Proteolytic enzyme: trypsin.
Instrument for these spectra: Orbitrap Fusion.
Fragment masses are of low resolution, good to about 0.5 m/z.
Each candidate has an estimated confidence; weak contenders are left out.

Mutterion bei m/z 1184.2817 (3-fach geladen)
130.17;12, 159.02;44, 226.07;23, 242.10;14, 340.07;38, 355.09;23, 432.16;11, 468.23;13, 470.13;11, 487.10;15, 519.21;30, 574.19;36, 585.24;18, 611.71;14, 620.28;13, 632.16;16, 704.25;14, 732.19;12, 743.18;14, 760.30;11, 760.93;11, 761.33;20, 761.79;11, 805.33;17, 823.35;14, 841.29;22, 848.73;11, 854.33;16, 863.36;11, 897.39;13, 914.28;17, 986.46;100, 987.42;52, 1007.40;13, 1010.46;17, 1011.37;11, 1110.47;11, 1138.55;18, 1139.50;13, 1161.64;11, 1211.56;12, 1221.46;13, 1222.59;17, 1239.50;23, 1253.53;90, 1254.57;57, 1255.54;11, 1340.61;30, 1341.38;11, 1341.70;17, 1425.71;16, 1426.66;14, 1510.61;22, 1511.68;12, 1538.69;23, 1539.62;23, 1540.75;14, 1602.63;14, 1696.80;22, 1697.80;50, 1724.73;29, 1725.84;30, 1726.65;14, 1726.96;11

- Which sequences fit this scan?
  DSLLRPSQLQTWLWPQNFSPGLPEQLSEGVK (0.99)

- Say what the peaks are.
  986.46 is y9+ | 1253.53 is y12+ | 1254.57 is y12+ 13C | 987.42 is y9+ 13C | 159.02 is imm. W | 519.21 is y5+ | 1340.61 is y13+ | 1725.84 is b14+ 13C | 1724.73 is b14+ | 1239.50 is b11+ | 1538.69 is b13+ | 1539.62 is b13+ 13C | 1696.80 is a14+ | 585.24 is b5+ | 1138.55 is b10+ | 1222.59 is b11-NH3+ | 914.28 is y17++ | 1010.46 is b9+ | 632.16 is y6+ | 1425.71 is b12+ | 1426.66 is b12+ 13C | 620.28 is b11++ | 1007.40 is y18++ | 897.39 is b8+ | 1211.56 is a11+ | 863.36 is b14++ | 432.16 is y4+ | 1011.37 is b9+ 13C | 760.30 is y7+

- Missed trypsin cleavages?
  None.

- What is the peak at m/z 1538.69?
  m/z 1538.69, ion b13+, the first 13 residues (DSLLRPSQLQTWL), charge 1+.

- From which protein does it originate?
  Uncharacterized protein (Tery_2284, Q112R5), residues 23 to 53.